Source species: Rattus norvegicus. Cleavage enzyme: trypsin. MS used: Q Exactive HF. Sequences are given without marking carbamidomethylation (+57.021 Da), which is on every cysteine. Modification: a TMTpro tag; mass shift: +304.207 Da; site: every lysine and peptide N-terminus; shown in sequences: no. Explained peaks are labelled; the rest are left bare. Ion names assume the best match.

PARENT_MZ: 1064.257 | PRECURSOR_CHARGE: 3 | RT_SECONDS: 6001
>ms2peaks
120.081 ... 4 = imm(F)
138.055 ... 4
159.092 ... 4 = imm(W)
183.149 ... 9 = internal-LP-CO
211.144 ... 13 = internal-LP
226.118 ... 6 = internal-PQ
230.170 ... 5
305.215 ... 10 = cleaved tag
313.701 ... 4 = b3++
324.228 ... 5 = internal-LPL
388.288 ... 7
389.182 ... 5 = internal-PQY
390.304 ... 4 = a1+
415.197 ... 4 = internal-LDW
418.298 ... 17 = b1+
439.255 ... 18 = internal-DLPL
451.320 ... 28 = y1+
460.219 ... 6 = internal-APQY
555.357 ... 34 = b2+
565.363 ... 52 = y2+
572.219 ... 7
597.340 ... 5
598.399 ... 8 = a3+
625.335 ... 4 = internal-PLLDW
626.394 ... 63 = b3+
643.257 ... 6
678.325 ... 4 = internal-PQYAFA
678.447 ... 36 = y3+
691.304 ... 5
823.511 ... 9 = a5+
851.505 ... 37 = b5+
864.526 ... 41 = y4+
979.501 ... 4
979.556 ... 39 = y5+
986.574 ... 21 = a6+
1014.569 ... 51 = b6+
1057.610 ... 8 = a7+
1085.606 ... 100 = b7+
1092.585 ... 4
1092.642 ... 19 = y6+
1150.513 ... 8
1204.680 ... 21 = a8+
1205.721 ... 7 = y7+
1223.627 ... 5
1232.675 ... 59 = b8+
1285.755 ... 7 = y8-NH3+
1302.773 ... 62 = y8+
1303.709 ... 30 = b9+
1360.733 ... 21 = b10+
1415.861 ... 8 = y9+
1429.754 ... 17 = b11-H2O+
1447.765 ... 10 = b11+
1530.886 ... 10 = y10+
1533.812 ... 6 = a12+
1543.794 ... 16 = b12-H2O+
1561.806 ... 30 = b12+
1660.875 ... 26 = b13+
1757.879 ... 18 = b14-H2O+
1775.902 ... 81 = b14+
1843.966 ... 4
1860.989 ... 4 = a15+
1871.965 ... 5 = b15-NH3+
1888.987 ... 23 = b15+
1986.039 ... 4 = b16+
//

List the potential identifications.
IHAPQYAFAGSNVDLPLLDWLNK (firm)

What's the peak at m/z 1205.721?
The ion at m/z 1205.721 is y7+, corresponding to the last 7 residues (LLDWLNK), charge 1+.

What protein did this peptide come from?
Guanine deaminase (Gda, Q9WTT6), residues 83 to 105.